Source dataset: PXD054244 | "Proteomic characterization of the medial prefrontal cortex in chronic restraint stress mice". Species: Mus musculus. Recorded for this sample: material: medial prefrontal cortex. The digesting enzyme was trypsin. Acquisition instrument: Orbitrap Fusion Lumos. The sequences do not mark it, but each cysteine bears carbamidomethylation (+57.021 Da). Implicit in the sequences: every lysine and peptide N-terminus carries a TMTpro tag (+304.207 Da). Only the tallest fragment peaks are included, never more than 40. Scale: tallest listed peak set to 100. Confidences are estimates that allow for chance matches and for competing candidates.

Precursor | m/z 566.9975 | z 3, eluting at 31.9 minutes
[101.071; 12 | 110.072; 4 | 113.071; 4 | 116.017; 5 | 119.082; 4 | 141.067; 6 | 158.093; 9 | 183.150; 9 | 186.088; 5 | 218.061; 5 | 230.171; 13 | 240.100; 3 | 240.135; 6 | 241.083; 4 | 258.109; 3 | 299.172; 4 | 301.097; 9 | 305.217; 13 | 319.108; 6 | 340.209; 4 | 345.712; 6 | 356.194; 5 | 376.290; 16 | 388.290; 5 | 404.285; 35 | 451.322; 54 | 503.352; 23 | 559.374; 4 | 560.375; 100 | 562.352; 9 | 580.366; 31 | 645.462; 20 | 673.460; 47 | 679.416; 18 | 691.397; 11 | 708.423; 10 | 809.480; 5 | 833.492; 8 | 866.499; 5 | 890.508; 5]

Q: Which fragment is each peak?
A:
m/z 560.38: b3
m/z 451.32: y1
m/z 673.46: b4
m/z 404.29: b1
m/z 580.37: y2
m/z 503.35: b2
m/z 645.46: a4
m/z 376.29: a1
m/z 305.22: cleaved tag
m/z 101.07: imm Q
m/z 691.40: y3-17
m/z 708.42: y3
m/z 301.10: int. CGT-18
m/z 562.35: y2-18
m/z 833.49: b5
m/z 319.11: int. CGT
m/z 345.71: y3-18^2+
m/z 809.48: y4
m/z 218.06: int. CG
m/z 890.51: b6
m/z 866.50: y5
m/z 258.11: int. QE
m/z 240.10: int. QE-18

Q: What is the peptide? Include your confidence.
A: VVGICGTQEK, probability 99%

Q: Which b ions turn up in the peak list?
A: b1, b2, b3, b4, b5 and b6.

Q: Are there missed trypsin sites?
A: Missed cleavages: none.

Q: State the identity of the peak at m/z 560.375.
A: That's b3 at m/z 560.375, in other words the first 3 residues (VVG), charge 1+.

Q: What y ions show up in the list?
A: y1, y2, y3, y4 and y5.